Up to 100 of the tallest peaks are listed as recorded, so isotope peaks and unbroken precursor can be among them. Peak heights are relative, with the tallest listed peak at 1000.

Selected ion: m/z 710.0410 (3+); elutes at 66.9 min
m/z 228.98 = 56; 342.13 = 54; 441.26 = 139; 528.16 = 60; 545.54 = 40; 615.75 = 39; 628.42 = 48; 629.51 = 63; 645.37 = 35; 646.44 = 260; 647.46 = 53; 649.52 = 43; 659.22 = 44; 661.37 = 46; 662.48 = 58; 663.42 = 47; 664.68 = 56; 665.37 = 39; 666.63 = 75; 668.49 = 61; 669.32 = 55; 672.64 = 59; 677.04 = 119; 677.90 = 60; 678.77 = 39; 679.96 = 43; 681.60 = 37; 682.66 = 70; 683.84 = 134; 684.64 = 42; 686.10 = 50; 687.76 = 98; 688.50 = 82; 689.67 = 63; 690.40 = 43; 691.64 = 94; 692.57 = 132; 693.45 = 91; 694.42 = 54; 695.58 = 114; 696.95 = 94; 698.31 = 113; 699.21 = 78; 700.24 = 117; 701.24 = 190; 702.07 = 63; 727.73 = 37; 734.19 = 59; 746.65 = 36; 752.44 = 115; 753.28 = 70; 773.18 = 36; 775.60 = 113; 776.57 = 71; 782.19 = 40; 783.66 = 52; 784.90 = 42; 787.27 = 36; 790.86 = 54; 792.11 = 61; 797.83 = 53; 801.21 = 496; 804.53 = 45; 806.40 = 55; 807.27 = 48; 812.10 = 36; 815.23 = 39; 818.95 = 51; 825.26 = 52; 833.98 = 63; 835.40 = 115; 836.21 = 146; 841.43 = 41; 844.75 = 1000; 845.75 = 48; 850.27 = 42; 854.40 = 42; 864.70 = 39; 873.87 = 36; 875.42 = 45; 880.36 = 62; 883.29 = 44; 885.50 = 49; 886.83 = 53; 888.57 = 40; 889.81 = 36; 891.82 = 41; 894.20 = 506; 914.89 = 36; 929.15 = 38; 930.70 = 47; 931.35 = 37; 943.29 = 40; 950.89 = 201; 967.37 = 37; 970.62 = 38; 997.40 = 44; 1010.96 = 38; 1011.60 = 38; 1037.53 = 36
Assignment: DLLVSPPSTENSLLNSGGSLK
Confidence in the match: highly likely, 90%
Monoisotopic mass: 2127.1059 Da; Mass error: -2.2 ppm; Matched intensity: 35%; Cleavages seen: 8 of 20; Observed mass: 2127.101 Da; Order not shown by the fragments: D1-L2, P7-S12, N15-K21
Fragment matches: 844.75 y17^2, 894.20 y18^2, 801.21 y16^2, 950.89 y19^2, 441.26 b4, 752.44 y15^2, 835.40 y17-H2O^2, 775.60 y8, 776.57 y8 13C, 662.48 y7, 342.13 b3, 888.57 y9

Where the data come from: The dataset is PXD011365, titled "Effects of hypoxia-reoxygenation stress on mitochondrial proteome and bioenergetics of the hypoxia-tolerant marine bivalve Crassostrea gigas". Taxon: Magallana gigas. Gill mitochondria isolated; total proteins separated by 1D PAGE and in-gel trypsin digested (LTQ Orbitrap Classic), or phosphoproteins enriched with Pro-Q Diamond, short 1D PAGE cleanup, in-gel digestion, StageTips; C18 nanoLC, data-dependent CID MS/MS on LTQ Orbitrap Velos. Sample conditions: material: gill mitochondria. Digestion: trypsin. Peptide fragmentation: CID. Fragment masses are of low resolution, good to about 0.5 m/z.